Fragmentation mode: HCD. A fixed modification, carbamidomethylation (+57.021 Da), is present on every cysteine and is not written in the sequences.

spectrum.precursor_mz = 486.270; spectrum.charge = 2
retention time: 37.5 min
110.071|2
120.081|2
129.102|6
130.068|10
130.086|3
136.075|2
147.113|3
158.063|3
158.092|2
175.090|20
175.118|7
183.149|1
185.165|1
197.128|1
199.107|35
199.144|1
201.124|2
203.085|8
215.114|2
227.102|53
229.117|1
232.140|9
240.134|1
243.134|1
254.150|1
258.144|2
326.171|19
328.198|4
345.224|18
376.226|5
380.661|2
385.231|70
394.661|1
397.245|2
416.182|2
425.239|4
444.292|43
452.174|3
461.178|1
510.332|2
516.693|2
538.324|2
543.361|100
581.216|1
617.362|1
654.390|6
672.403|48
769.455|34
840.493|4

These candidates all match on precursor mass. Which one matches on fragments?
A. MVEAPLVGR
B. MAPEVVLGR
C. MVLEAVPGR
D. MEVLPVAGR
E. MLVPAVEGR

B fits best.

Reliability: 99%
Fragment annotation: 543.361 -> y5, 385.231 -> y7^2+, 227.102 -> internal PE, 672.403 -> y6, 444.292 -> y4, 199.107 -> internal PE-CO, 769.455 -> y7, 175.090 -> a2, 326.171 -> internal PEV, 345.224 -> y3, 232.140 -> y2, 203.085 -> b2, 175.118 -> y1, 654.390 -> y6-H2O, 376.226 -> y7-H2O^2+, 425.239 -> internal PEVV, 328.198 -> y3-NH3, 840.493 -> y8, 215.114 -> y2-NH3, 158.092 -> y1-NH3, 201.124 -> internal EV-CO, 538.324 -> internal PEVVL, 199.144 -> internal VV, 229.117 -> internal EV